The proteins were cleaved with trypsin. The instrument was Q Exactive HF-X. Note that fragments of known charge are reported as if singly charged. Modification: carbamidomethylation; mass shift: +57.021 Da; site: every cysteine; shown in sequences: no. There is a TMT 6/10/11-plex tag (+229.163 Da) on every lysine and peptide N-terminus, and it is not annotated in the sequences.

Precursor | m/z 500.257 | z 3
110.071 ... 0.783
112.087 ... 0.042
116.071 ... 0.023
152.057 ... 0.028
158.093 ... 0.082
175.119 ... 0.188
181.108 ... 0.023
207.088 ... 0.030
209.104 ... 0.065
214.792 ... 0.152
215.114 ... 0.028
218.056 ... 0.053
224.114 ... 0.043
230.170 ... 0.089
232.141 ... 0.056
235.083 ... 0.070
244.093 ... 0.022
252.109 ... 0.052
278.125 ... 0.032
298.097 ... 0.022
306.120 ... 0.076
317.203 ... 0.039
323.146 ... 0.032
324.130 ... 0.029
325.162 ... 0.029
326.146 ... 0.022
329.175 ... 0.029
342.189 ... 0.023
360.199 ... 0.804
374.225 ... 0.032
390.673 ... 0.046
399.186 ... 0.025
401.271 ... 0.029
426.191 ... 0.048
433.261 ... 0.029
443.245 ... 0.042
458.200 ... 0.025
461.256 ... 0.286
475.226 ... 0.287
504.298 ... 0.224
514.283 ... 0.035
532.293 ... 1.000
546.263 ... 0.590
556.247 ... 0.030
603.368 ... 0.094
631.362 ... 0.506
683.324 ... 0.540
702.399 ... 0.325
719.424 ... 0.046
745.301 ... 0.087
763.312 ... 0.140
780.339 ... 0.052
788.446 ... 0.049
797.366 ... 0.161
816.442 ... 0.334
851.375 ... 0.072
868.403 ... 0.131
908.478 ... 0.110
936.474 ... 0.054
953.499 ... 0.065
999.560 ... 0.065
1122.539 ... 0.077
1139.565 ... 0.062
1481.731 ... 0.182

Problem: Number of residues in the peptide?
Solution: The peptide has 13 residues.

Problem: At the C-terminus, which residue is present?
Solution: Arginine, symbol R.

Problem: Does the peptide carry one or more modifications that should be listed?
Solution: The answer is no.

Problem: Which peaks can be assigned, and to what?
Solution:
175.119 → y1
232.141 → y2
360.199 → y3
475.226 → y4
546.263 → y5
683.324 → y6
797.366 → y7
399.186 → y7++
868.403 → y8
317.203 → b1
374.225 → b2
461.256 → b3
532.293 → b4
631.362 → b5
702.399 → b6
816.442 → b7
953.499 → b8
1139.565 → b10
158.093 → y1-NH3
215.114 → y2-NH3
342.189 → y3-H2O
458.200 → y4-NH3
780.339 → y7-NH3
390.673 → y7-NH3++
851.375 → y8-NH3
426.191 → y8-NH3++
443.245 → b3-H2O
514.283 → b4-H2O
936.474 → b8-NH3
1122.539 → b10-NH3
433.261 → a3
504.298 → a4
603.368 → a5
788.446 → a7
181.108 → internal HA-CO
209.104 → internal HA
224.114 → internal NH-CO
244.093 → internal DQ
252.109 → internal NH
323.146 → internal ANH
324.130 → internal HAD
110.071 → immonium H
112.087 → immonium R-NH3
230.170 → tag ion

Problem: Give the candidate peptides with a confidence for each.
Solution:
1. SGSAVANHADQGR - 99%

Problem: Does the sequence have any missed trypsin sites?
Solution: No missed cleavages.

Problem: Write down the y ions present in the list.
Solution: y1, y2, y3, y4, y5, y6, y7 and y8.